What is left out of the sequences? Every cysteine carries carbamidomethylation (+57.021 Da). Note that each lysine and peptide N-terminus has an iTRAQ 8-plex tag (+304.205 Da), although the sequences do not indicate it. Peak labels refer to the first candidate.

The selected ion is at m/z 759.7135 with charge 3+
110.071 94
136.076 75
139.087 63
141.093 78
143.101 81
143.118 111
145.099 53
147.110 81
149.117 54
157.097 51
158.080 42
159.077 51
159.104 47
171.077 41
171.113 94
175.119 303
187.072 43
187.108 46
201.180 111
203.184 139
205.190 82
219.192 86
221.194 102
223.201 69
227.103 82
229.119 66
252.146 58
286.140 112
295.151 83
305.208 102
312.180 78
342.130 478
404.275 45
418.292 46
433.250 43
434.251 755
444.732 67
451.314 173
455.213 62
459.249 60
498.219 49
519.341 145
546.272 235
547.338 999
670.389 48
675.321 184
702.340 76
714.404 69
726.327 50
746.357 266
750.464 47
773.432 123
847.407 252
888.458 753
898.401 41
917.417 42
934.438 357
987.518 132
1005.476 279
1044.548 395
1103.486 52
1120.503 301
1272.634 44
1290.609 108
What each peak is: 175.119 y1 +R, 312.180 y2 +H, 459.249 y3 +F, 546.272 y4 +S, 675.321 y5 +E, 746.357 y6 +A, 847.407 y7 +T, 934.438 y8 +S, 1005.476 y9 +A, 1120.503 y10 +D, 1290.609 y12 +GL, 434.251 b1 +E, 547.338 b2 +L, 773.432 b4 +PE, 888.458 b5 +D, 987.518 b6 +V, 1044.548 b7 +G, 295.151 y2-NH3, 917.417 y8-NH3, 1103.486 y10-NH3, 519.341 a2, 143.118 int GL-CO, 157.097 int VG, 159.077 int AS, 171.113 int GL, 187.072 int DA, 227.103 int PE, 229.119 int LD, 286.140 int GLD, 342.130 int PED, 455.213 int LPED, 498.219 int PEDVG, 110.071 imm(H)
Interpretation: ELPEDVGLDASTAESFHR (99%)
PTMs: only the fixed ones; Mass error: -1.8 ppm; Intensity explained: 77%; Cleavages seen: 16 of 17; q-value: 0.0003

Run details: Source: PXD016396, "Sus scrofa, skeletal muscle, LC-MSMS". organism=Sus scrofa domesticus. Experimental condition: run type: fraction series; strain: Duroc x Landrace x Large White crossbred; material: longissimus dorsi skeletal muscle; multiplexed diets: control (1.31% lysine), lysine deficiency (0.83% lysine), lysine rescue, pooled reference; fraction: 8. Digestion protease: trypsin. Spectra from Orbitrap Fusion, fragmentation method HCD.